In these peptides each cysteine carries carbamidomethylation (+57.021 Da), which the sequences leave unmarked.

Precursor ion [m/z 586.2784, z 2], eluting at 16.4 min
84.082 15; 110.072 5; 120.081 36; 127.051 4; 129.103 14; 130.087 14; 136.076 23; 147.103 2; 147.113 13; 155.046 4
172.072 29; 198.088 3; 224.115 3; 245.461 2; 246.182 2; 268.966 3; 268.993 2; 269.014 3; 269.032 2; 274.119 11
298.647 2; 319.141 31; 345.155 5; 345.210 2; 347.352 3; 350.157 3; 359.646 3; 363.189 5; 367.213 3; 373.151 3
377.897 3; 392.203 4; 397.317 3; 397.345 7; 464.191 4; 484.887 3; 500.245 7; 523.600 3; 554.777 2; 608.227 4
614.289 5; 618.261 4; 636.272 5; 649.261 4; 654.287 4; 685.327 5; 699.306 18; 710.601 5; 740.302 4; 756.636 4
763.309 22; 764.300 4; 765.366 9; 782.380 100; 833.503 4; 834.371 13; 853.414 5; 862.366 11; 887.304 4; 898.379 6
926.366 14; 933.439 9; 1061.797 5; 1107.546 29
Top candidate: GNFAPANHSEK (prob. 99%)
PTMs: none
Elemental formula: C50H74N16O17
Monoisotopic mass: 1170.5418 Da
Mass error: +0.4 ppm
Matched intensity: 51%
Backbone bonds with an ion: 8 of 10
Neutral mass: 1170.542 Da
Peak identities: [(84.082, "K-17 immonium"), (110.072, "H immonium"), (120.081, "F immonium"), (129.103, "y1-18"), (130.087, "y1-17"), (147.113, "y1"), (155.046, "b2-17"), (172.072, "b2"), (298.647, "y5-18^2+"), (319.141, "b3"), (363.189, "y3"), (373.151, "b4-17"), (500.245, "y4"), (614.289, "y5"), (636.272, "internal PANHSE"), (685.327, "y6"), (782.380, "y7"), (853.414, "y8")]

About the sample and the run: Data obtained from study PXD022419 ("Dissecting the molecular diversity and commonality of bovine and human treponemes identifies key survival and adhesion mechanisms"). Recorded for this sample: organism: Treponema phagedenis; material: cell pellet. Digestion protease: trypsin. Mass spectrometer: Q Exactive.